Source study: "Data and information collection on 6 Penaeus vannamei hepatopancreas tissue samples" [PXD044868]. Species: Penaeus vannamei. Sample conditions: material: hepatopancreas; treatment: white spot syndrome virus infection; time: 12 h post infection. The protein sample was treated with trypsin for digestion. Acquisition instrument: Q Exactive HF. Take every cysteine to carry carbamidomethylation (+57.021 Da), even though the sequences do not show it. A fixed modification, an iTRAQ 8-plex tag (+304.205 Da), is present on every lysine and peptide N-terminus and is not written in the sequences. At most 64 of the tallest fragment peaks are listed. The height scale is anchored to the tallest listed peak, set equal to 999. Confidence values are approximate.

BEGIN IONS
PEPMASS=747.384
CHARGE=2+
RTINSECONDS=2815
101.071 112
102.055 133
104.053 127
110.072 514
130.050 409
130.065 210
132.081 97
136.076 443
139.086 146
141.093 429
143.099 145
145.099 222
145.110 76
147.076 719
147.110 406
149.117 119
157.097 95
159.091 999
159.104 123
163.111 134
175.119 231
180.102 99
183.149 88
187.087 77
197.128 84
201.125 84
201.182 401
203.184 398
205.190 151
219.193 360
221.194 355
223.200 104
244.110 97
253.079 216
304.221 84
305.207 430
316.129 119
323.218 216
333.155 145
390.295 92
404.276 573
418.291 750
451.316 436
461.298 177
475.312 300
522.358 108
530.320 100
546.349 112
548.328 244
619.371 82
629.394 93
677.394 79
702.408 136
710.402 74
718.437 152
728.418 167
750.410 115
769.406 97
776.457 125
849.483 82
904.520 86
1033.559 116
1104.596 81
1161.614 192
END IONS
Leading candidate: LGPGFQEAGWQ
Estimated confidence: firm
Modifications: only the fixed ones
Chemical formula: C62[13C]7H100N17[15N]O19
Theoretical neutral mass: 1492.7617 Da
Bond coverage: 9 of 10
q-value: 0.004
Protein: glutamate carboxypeptidase II (C7M84_003149, A0A423TNU3)
Species: Penaeus vannamei
Neutral mass: 1492.753 Da
Cleavage: one end was not made by the enzyme
Annotation: immonium W 159.091; b1 418.291; y1 147.076; y1-NH3 130.050; b2 475.312; b9 1161.614; y2 333.155; immonium E 102.055; b5 776.457; y2-NH3 316.129; b7 1033.559; immonium Q 101.071; b4 629.394; a1 390.295; b6 904.520; b8 1104.596